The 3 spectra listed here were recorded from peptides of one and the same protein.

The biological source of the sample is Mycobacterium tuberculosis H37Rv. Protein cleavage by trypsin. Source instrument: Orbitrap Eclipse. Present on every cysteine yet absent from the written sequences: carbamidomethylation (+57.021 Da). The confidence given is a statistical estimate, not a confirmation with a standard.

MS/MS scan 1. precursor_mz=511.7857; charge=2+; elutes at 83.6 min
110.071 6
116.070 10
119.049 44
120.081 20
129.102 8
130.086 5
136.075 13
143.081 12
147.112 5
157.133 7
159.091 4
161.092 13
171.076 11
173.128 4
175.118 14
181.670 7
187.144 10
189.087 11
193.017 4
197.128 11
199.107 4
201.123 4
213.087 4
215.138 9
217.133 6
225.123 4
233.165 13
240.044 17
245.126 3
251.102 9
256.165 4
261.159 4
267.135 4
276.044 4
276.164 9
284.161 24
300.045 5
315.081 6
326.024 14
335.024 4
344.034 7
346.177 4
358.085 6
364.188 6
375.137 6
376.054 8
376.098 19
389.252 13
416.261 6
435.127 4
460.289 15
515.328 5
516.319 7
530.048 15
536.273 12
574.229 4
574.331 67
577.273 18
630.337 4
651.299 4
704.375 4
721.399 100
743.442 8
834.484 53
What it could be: {"STLFNALTR": "firm, 99%"}
Explained peaks: y1 (175.118) | y2 (276.164) | y3 (389.252) | y4 (460.289) | y5 (574.331) | y6 (721.399) | y7 (834.484) | b2 (189.087) | y6-NH3 (704.375) | b2-H2O (171.076) | b3-H2O (284.161) | a2 (161.092) | internal TL-CO (187.144) | internal TL-H2O (197.128) | internal TL (215.138) | internal LF-CO (233.165) | internal LF (261.159) | imm. F (120.081)

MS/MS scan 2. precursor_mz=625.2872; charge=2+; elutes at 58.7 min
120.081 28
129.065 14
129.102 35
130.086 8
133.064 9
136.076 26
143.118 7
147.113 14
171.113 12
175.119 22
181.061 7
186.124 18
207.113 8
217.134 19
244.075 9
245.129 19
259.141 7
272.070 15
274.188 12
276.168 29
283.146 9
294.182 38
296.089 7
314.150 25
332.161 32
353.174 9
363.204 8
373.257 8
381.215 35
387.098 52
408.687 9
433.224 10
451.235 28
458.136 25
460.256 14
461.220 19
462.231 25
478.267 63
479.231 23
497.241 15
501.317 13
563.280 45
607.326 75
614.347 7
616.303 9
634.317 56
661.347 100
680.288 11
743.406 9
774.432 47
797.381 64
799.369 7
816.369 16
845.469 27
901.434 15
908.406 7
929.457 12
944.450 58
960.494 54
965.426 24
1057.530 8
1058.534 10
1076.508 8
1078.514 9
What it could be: {"ECDAICQVVR": "firm, 99%"}
Explained peaks: y1 (175.119) | y2 (274.188) | y3 (373.257) | y4 (501.317) | y5 (661.347) | y6 (774.432) | y7 (845.469) | y8 (960.494) | b2-H2O (272.070) | b3-H2O (387.098) | b4-H2O (458.136)
Likely also present: MKDGQQQIFYATGETR/3 at m/z 624.97, with y2 (276.168) | y4 (462.231) | y5 (563.280) | y6 (634.317) | y7 (797.381) | b7 (816.369) | b8 (929.457) | y8 (944.450) | y9 (1057.530)

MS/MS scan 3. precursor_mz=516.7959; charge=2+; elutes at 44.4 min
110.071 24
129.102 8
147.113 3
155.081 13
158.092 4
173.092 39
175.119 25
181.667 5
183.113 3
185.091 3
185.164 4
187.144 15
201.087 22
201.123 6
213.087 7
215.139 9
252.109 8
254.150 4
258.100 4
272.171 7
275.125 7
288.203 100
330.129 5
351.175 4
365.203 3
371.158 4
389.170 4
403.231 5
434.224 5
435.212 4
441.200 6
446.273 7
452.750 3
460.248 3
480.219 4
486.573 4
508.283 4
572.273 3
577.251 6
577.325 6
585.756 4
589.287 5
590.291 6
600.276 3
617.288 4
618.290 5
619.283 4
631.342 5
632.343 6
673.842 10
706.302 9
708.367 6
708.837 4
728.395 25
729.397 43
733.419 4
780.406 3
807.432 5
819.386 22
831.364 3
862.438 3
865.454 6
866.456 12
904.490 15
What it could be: {"KPVYDAALR": "firm, 99%"}
Explained peaks: y1 (175.119) | y2 (288.203) | y6 (708.367) | y7 (807.432) | y8 (904.490) | y8^2+ (452.750) | y1-NH3 (158.092) | precursor-NH3^2+ (508.283) | internal PVYDAA (617.288)
Likely also present: AEEVNHHPDIDIR/3 at m/z 515.59, with b2 (201.087) | b3 (330.129) | y3 (403.231) | y5 (631.342) | y6 (728.395) | y7 (865.454)

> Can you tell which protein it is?
Ribosome-binding ATPase YchF (ychF, O53459).

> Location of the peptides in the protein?
STLFNALTR (16-24), ECDAICQVVR (96-105), KPVYDAALR (158-166).

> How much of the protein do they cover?
The peptides include 28 of the 357 residues of the protein (8%).